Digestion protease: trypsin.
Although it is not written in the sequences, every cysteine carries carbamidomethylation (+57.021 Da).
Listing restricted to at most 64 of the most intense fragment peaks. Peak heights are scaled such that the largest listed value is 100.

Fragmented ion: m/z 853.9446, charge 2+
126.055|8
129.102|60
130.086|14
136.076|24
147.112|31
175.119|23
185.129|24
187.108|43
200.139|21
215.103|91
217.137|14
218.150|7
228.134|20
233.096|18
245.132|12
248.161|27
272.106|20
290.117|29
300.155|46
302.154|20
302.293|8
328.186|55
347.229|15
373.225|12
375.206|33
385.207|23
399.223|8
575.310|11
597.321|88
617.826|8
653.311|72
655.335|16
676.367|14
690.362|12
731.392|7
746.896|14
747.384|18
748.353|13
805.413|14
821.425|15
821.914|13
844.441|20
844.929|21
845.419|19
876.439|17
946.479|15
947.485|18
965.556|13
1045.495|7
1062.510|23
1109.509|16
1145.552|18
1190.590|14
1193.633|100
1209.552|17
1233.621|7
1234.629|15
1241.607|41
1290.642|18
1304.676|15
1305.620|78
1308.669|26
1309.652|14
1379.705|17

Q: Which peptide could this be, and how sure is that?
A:
#1 DVLADPMYNNKVVTK, 99%

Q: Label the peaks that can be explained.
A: y1-H2O at 129.102, y1-NH3 at 130.086, immonium Y at 136.076, y1 at 147.112, internal-LA at 185.129, a2 at 187.108, b2 at 215.103, y2 at 248.161, internal-LAD at 300.155, b3 at 328.186, y3 at 347.229, b4 at 399.223, y10 2+ at 597.321, y13 2+ at 746.896, p-H2O 2+ at 844.929, y10 at 1193.633, y11-H2O at 1290.642, y11 at 1308.669, y12 at 1379.705

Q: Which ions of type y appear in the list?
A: y1, y2, y3, y10, y11, y12 and y13.